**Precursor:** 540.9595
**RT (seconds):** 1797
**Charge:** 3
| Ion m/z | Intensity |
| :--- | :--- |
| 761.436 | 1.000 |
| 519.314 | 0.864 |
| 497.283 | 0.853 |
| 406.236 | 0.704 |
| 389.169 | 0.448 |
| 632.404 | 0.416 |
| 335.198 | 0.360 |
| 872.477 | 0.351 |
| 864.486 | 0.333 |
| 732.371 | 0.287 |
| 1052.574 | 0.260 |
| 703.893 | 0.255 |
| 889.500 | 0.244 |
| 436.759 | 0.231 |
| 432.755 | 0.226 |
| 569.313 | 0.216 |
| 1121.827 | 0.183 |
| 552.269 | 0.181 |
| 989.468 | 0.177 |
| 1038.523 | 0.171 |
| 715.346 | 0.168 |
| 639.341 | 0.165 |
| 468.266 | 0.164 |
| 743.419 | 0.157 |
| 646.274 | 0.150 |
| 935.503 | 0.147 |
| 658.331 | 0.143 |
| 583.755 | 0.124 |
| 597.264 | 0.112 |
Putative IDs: no peptide assigned
Observed mass: 1619.857 Da

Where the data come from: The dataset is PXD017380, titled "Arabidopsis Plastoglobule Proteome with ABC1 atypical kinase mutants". Sample from Arabidopsis thaliana. Sample details: strain: Col-0; time: 2.5 weeks growth; medium: soil, 16 hour photoperiod. Protein cleavage by trypsin. Measured on Q Exactive.